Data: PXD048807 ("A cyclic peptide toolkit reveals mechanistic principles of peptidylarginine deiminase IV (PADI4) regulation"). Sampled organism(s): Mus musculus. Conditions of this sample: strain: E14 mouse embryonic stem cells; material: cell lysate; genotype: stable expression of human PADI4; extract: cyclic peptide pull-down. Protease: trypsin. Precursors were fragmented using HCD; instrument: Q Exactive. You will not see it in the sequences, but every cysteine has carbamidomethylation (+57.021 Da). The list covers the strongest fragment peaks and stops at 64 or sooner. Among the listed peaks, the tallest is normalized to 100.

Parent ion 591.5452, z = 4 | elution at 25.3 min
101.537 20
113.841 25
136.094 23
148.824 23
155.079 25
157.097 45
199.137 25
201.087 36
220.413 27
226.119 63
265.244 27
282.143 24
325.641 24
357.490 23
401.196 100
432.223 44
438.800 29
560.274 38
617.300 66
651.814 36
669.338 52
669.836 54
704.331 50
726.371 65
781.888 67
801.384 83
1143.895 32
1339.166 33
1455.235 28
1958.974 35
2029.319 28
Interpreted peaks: 432.223 [y6]; 560.274 [y8]; 617.300 [y9]; 704.331 [y10]; 801.384 [y11]; 401.196 [y11²⁺]; 201.087 [b2]; 669.338 [b13²⁺]; 781.888 [b15²⁺]; 282.143 [b3-H2O]; 155.079 [internal-GP]; 157.097 [internal-VG]; 226.119 [internal-PQ]; 669.836 [b13²⁺+i]
Peptide call: EAVGEKKEPQPSGPQPSGGAGGGGGK, 90%
Modifications: none; Molecular formula: C98H159N31O37; Calculated mass: 2362.1513 Da; Mass error: +0.2 ppm; Intensity explained: 60%; Bond coverage: 7 of 25; Source protein: Mitochondrial inner membrane m-AAA protease component AFG3L2 (Afg3l2, Q8JZQ2); Species: Mus musculus; Measured neutral mass: 2362.152 Da; Order not shown by the fragments: E1-A2, V3-G13, P14-Q15, G19-A20, G21-K26